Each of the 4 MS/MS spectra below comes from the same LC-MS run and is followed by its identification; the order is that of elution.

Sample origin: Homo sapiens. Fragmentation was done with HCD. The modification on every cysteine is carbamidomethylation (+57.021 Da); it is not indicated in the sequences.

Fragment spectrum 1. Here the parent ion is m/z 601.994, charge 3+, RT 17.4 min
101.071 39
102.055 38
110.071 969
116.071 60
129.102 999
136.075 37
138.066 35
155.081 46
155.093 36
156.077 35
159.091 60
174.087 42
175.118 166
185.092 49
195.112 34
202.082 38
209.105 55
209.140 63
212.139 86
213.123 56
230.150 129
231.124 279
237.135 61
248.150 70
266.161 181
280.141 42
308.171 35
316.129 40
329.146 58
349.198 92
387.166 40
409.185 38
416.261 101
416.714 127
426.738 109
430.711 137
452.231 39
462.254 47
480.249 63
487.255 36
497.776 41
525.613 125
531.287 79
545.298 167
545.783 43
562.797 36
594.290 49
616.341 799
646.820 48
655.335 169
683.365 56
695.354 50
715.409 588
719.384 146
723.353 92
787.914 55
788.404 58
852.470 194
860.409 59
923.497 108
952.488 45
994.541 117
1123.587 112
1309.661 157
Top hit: TKHKWEAAHVAEQLR (0.98)
Ions assigned:
m/z 101.071: imm(Q)
m/z 102.055: imm(E)
m/z 110.071: imm(H)
m/z 159.091: imm(W)
m/z 175.118: y1
m/z 209.105: int. AH
m/z 209.140: int. HV-CO
m/z 212.139: b2-H2O
m/z 213.123: b2-NH3
m/z 230.150: b2
m/z 237.135: int. HV
m/z 266.161: int. KH
m/z 280.141: int. AAH
m/z 308.171: int. AHV
m/z 316.129: int. WE
m/z 329.146: int. AEQ
m/z 349.198: b3-H2O
m/z 387.166: int. WEA
m/z 409.185: int. EAAH
m/z 416.261: y3
m/z 426.738: y7^2+
m/z 462.254: y8^2+
m/z 497.776: y9^2+
m/z 525.613: y13^3+
m/z 545.298: y4
m/z 616.341: y5
m/z 646.820: y11-NH3^2+
m/z 655.335: y11^2+
m/z 715.409: y6
m/z 719.384: y12^2+
m/z 787.914: y13^2+
m/z 852.470: y7
m/z 923.497: y8
m/z 952.488: b8
m/z 994.541: y9
m/z 1123.587: y10
m/z 1309.661: y11

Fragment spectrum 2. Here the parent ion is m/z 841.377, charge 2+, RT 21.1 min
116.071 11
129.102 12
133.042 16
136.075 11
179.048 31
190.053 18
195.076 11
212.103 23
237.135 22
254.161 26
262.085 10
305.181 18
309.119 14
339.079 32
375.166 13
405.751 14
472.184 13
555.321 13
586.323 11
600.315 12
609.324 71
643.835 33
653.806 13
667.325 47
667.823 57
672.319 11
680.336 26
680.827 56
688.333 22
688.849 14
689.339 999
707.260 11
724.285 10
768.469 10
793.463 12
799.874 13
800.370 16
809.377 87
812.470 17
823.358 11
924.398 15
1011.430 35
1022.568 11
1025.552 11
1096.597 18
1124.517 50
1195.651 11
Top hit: (ac)-M(ox)DPRLSTVRQTCC (0.99)
Ions assigned:
m/z 133.042: imm(C(cam))
m/z 179.048: y1
m/z 190.053: b1
m/z 254.161: int. PR
m/z 262.085: int. TC
m/z 339.079: y2
m/z 555.321: int. PRLST
m/z 680.336: y11-H2O^2+
m/z 680.827: y11-NH3^2+
m/z 689.339: y11^2+
m/z 707.260: y5-NH3
m/z 724.285: y5
m/z 809.377: p-CH4SO^2+
m/z 823.358: y6
m/z 924.398: y7
m/z 1011.430: y8
m/z 1124.517: y9

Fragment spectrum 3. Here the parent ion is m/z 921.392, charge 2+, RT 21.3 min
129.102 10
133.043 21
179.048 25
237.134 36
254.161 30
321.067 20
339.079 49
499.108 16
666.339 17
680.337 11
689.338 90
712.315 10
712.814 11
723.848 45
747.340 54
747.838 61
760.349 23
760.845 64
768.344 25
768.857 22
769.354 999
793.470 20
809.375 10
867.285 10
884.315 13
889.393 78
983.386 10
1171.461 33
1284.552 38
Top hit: (ac)-M(ox)DPRLSTVRQTCCC (0.99)
Ions assigned:
m/z 133.043: imm(C(cam))
m/z 179.048: y1
m/z 254.161: int. PR
m/z 321.067: y2-H2O
m/z 339.079: y2
m/z 499.108: y3
m/z 712.315: y11-NH3^2+
m/z 712.814: y11-NH3^2+ isotope
m/z 760.349: y12-H2O^2+
m/z 760.845: y12-NH3^2+
m/z 769.354: y12^2+
m/z 867.285: y6-NH3
m/z 884.315: y6
m/z 889.393: p-CH4SO^2+
m/z 983.386: y7
m/z 1171.461: y9
m/z 1284.552: y10

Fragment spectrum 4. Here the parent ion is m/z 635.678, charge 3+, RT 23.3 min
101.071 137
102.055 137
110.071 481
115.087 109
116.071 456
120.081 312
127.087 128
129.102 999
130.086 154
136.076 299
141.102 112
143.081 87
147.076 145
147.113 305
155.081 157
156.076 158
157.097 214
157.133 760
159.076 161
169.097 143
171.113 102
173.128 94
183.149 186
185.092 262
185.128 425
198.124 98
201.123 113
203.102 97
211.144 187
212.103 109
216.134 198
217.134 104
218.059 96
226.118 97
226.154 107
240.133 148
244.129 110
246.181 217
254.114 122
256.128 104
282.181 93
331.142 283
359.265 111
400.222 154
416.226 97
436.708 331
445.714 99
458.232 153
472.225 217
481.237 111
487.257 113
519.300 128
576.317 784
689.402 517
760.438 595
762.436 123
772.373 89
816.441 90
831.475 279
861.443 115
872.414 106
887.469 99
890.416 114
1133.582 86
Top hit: LAPSSKSTSGGTAALGCLVK (0.99)
Ions assigned:
m/z 129.102: y1-H2O
m/z 130.086: y1-NH3
m/z 147.113: y1
m/z 157.133: a2
m/z 185.128: b2
m/z 226.118: int. TAA-H2O
m/z 244.129: int. TAA
m/z 246.181: y2
m/z 256.128: int. APS
m/z 282.181: b3
m/z 331.142: int. LGC
m/z 359.265: y3
m/z 400.222: int. PSSK
m/z 519.300: y4
m/z 576.317: y5
m/z 689.402: y6
m/z 760.438: y7
m/z 831.475: y8
m/z 887.469: y19-H2O^2+